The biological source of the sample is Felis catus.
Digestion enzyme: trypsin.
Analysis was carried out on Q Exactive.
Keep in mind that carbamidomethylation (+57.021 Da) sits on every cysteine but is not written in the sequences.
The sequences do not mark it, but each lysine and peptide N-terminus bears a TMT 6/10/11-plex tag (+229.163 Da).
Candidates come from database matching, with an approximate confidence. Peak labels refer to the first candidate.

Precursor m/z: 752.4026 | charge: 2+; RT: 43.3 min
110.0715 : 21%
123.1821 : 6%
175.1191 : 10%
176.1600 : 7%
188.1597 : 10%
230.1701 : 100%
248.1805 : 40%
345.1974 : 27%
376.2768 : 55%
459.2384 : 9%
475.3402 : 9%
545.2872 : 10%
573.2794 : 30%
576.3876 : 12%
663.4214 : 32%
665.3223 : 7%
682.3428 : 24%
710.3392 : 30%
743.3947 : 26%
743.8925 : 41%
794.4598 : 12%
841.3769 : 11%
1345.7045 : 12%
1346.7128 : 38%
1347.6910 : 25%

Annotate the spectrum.
m/z 376.2768: y1
m/z 475.3402: y2
m/z 576.3876: y3
m/z 663.4214: y4
m/z 794.4598: y5
m/z 345.1974: b1
m/z 459.2384: b2
m/z 573.2794: b3
m/z 710.3392: b4
m/z 841.3769: b5
m/z 545.2872: a3
m/z 682.3428: a4
m/z 743.3947: p-H2O++
m/z 743.8925: p-NH3++
m/z 110.0715: imm H
m/z 230.1701: intact tag

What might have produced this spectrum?
DNNHMSTVK
Certainty: 0.99

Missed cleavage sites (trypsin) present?
No missed cleavages.